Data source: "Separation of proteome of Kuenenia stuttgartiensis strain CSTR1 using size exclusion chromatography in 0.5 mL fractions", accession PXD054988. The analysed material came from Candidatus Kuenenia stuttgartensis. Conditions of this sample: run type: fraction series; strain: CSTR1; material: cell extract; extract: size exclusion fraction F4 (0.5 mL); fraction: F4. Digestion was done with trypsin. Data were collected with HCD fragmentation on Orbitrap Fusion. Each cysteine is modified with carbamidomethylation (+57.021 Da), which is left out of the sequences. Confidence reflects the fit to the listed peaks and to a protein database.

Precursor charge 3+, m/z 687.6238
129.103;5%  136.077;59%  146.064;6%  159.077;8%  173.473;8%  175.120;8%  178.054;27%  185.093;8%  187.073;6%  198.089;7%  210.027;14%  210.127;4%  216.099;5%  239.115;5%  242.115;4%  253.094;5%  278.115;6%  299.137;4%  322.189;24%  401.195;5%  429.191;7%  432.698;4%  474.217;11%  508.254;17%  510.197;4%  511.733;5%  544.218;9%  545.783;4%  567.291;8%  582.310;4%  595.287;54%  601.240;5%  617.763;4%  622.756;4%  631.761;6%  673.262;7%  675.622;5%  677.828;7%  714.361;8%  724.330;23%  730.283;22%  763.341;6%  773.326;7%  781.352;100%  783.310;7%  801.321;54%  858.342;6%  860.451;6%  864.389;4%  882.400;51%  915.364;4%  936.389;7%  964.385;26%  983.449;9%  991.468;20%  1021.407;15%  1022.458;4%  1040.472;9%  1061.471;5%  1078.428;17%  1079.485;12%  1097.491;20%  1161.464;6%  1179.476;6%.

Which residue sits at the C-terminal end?
Residue: arginine (R).

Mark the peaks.
| m/z | ion |
|---|---|
| 175.12 | y(1) +R |
| 322.19 | y(2) +F |
| 508.25 | y(4) +GE |
| 595.29 | y(5) +S |
| 724.33 | y(6) +E |
| 781.35 | y(7) +G |
| 882.40 | y(8) +T |
| 983.45 | y(9) +T |
| 1040.47 | y(10) +G |
| 1097.49 | y(11) +G |
| 429.19 | b(4) |
| 544.22 | b(5) +D |
| 601.24 | b(6) +G |
| 730.28 | b(7) +E |
| 801.32 | b(8) +A |
| 964.39 | b(9) +Y |
| 1021.41 | b(10) +G |
| 1078.43 | b(11) +G |
| 1179.48 | b(12) +T |
| 763.34 | y(7)-H2O |
| 864.39 | y(8)-H2O |
| 432.70 | y(8)-H2O++ |
| 1022.46 | y(10)-H2O |
| 511.73 | y(10)-H2O++ |
| 1079.49 | y(11)-H2O |
| 783.31 | b(8)-H2O |
| 1161.46 | b(12)-H2O |
| 631.76 | b(13)-H2O++ |
| 401.20 | a(4) |
| 773.33 | a(8) |
| 936.39 | a(9) |
| 159.08 | internal GT |
| 187.07 | internal GE |
| 198.09 | internal GGT-H2O |
| 216.10 | internal GGT |
| 253.09 | internal HD |
| 278.12 | internal YGG |
| 136.08 | Imm-Y |

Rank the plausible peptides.
* GAYHDGEAYGGTTGESGEFR 99%

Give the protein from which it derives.
Hydrazine dehydrogenase (kustc0694, Q1PW30, Kuenenia stuttgartiensis), residues 407 to 426 (shared; other genes: 1).

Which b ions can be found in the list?
b4, b5, b6, b7, b8, b9, b10, b11 and b12.

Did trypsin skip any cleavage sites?
No.

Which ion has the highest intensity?
Peak at m/z 781.352, assigned y(7): the last 7 residues (GESGEFR), charge 1+.